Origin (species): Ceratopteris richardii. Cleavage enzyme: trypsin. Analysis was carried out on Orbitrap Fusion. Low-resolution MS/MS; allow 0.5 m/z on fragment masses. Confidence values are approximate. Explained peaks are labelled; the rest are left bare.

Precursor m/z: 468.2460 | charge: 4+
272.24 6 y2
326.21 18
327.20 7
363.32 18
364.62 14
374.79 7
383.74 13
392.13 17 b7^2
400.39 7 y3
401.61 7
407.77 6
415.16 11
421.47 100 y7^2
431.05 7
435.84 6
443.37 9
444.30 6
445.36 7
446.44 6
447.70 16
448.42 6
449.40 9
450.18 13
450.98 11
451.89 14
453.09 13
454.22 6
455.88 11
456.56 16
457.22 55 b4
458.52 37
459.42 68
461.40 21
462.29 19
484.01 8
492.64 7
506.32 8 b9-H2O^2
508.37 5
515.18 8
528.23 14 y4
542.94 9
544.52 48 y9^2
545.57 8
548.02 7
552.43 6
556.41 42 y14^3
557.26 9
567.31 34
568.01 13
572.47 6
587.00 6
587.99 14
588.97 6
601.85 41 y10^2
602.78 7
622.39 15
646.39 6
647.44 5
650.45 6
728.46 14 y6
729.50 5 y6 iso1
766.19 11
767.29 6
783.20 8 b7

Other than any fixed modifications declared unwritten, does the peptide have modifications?
No modification to report.

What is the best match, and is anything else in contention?
GFHDPNDFVLSIQKPR
Probability correct: 0.99

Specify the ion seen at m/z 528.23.
The peak at m/z 528.23 comes from y4, that is, the last 4 residues (QKPR), charge 1+.

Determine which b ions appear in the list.
b4 and b7.

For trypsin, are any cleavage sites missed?
The peptide contains none.

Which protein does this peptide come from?
6-phosphogluconate dehydrogenase, decarboxylating (KP509_32G075900, A0A8T2QV89), residues 59 to 74.